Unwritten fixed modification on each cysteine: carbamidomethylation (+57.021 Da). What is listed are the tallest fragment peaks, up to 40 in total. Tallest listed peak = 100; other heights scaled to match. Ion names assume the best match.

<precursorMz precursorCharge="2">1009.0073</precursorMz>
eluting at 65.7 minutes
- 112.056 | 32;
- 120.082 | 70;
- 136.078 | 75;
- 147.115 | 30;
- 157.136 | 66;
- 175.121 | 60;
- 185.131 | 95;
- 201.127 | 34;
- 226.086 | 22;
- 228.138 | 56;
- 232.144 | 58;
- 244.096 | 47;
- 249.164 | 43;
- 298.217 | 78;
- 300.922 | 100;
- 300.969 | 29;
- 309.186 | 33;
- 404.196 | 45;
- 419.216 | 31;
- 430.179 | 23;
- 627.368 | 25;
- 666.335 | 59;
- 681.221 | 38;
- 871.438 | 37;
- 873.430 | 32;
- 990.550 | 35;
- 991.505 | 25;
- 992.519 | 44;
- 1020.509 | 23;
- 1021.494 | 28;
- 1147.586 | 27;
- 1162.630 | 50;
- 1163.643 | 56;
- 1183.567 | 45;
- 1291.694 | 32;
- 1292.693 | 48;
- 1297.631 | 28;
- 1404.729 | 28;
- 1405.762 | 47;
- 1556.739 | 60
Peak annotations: y1 = 147.115; y7 = 873.430; y8 = 1020.509; y9 = 1183.567; y13 = 1556.739; b2 = 185.131; b3 = 298.217; a2 = 157.136; imm F = 120.082; imm Y = 136.078
Suggested sequence: AILYGTTNYFMDYFGLK
Estimated confidence: strong, 90%
Modifications: none; Elemental formula: C97H137N19O26S; Monoisotopic mass: 2015.9703 Da; Precursor mass error: +14.7 ppm; Share of listed intensity explained: 32%; Cleavages seen: 7 of 16; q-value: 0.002; From protein: Segregation and condensation protein B (scpB, A0AAW9JUC5); Protein positions: 142-158; Protein's organism: Carnobacterium maltaromaticum; Neutral mass: 2016.000 Da

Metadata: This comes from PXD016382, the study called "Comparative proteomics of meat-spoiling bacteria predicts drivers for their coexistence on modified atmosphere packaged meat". The sample: material: bacterial cells; medium: meat simulation medium; time: exponential growth phase. Proteolysis was carried out with trypsin. Recorded with HCD fragmentation (instrument: Q Exactive HF-X).